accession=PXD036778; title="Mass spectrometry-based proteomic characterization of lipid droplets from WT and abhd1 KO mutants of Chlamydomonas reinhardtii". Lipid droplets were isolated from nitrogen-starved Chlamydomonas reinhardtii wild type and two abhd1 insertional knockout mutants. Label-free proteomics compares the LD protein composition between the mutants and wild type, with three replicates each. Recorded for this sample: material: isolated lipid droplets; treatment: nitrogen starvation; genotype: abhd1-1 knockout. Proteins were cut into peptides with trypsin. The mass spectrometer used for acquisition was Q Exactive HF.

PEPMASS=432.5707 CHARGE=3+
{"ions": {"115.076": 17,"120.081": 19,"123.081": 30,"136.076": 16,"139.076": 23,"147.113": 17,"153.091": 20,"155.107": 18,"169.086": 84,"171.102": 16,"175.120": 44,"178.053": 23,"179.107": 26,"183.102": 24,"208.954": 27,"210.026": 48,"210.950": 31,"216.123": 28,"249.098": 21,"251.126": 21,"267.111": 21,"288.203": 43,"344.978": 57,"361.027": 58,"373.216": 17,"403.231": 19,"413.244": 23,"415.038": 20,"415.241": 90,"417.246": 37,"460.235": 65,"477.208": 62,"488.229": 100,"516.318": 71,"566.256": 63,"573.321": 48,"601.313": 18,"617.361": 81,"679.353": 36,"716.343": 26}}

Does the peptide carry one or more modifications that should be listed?
Negative.

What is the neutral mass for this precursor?
It comes to 1294.690 Da, via (m/z − 1.00728) × 3.

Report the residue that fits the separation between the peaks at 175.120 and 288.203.
The residue mass of leucine or isoleucine (L/I) is 113.084, which matches the gap of 113.083.

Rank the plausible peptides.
{"EHLDALTVELR": "99%"}

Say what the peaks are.
y5: 617.361
y4: 516.318
b5: 566.256
b4-H2O: 477.208
y1: 175.120
y2: 288.203
y3: 417.246
b6: 679.353
LDAL internal: 413.244
b2-H2O: 249.098
b2: 267.111

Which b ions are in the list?
b2, b5 and b6.